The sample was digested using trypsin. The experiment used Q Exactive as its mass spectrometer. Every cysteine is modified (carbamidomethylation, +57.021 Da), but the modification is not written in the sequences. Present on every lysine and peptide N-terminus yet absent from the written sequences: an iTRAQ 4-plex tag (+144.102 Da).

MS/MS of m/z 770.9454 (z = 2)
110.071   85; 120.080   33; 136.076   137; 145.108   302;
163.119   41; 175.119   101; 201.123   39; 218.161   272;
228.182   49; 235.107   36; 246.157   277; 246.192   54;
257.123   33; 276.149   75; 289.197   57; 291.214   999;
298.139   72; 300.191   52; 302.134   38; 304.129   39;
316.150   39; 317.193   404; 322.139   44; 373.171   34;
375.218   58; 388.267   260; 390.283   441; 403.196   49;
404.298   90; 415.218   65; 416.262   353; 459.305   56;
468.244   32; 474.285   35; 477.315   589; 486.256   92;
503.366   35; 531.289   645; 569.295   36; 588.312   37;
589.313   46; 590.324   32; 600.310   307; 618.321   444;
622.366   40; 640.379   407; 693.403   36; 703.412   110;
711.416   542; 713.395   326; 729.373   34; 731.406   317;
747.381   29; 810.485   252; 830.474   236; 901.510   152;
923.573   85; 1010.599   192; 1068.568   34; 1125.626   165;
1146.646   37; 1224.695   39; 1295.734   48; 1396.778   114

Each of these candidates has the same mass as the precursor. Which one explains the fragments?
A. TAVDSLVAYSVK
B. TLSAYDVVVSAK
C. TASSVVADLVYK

A = TAVDSLVAYSVK. b and y ion matches: 19 for A, 3 for B and 6 for C.

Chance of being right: 0.99
What each peak is: y1 291.214; y2 390.283; y3 477.315; y4 640.379; y5 711.416; y6 810.485; y7 923.573; y8 1010.599; y9 1125.626; y10 1224.695; y11 1295.734; b1 246.157; b2 317.193; b3 416.262; b4 531.289; b5 618.321; b6 731.406; b7 830.474; b8 901.510; y3-H2O 459.305; y4-H2O 622.366; y5-H2O 693.403; b5-H2O 600.310; b6-H2O 713.395; a1 218.161; a2 289.197; a3 388.267; a5 590.324; a6 703.412; SL internal 201.123; AY internal 235.107; DSL-H2O internal 298.139; SLV internal 300.191; VDS internal 302.134; AYS-H2O internal 304.129; DSL internal 316.150; AYS internal 322.139; AVDS internal 373.171; VDSL internal 415.218; imm(Y) 136.076; whole tag 145.108